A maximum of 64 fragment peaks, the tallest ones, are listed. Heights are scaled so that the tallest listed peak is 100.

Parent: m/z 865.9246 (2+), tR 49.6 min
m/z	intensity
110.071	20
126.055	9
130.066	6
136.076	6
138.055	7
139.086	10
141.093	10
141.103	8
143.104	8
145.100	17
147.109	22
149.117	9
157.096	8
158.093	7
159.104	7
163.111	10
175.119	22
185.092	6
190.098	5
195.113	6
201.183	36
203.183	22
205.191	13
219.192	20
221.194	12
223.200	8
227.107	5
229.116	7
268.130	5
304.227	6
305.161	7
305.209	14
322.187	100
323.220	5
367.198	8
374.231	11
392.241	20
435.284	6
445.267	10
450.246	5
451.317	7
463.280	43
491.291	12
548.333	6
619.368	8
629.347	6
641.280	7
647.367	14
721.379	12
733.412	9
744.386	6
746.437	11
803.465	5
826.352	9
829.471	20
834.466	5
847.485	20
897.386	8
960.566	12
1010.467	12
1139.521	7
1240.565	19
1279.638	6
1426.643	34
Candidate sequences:
#1 [+304.2054]-WTELAGC[+57.0215]TADFR 0.99
Calculated mass: 1729.8401 Da
Mass error: -3.1 ppm
Share of listed intensity explained: 27%
Bond coverage: 7 of 11
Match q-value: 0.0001
Order taken from the database: G6-D10
Annotation: 322.187: y2 | 175.119: y1 | 1240.565: y11 | 491.291: b1 | 721.379: b3 | 1010.467: y9 | 826.352: y7 | 897.386: y8 | 1139.521: y10 | 305.161: y2-NH3 | 158.093: y1-NH3 | 834.466: b4

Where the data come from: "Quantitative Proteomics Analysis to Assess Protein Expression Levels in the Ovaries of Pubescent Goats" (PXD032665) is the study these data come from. Species of origin: Capra hircus. The protease used was trypsin. Measurements were performed with Q Exactive HF as the instrument.